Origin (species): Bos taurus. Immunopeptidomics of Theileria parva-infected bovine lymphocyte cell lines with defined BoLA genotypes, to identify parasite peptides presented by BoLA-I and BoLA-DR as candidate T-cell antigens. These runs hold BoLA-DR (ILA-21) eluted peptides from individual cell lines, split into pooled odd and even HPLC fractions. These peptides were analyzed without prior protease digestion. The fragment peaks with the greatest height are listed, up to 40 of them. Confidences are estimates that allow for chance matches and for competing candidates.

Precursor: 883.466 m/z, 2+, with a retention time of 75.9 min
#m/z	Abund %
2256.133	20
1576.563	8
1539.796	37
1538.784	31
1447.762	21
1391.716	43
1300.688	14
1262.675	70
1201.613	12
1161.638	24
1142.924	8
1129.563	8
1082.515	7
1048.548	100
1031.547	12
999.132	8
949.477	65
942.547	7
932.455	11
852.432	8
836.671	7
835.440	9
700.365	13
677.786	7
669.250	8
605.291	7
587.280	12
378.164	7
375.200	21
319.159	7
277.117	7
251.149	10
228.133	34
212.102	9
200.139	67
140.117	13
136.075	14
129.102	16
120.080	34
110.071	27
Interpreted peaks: y(3) = 319.16, y(7) = 835.44, y(8) = 949.48, y(9) = 1048.55, y(10) = 1161.64, y(11) = 1262.68, y(12) = 1391.72, y(13) = 1538.78, b(2) = 228.13, b(3) = 375.20, b(5) = 605.29, b(10) = 1201.61, b(11) = 1300.69, b(12) = 1447.76, y(8)-17 = 932.46, b(5)-18 = 587.28, b(6)-18 = 700.37, a(2) = 200.14, internal FE = 277.12, internal FET = 378.16, imm F = 120.08, y(13)+i = 1539.80
Proposed peptides:
1. NIFETIVNNRVFSNV	0.99
Monoisotopic mass: 1764.9159 Da | Intensity explained: 77% | Bond coverage: 10 of 14 | Source protein: G protein subunit alpha 13 (GNA13, G5E6P3) | Organism: Bos taurus | Neutral mass: 1764.917 Da | Residues the ladder does not order: N1-I2, N9-R10, S13-V15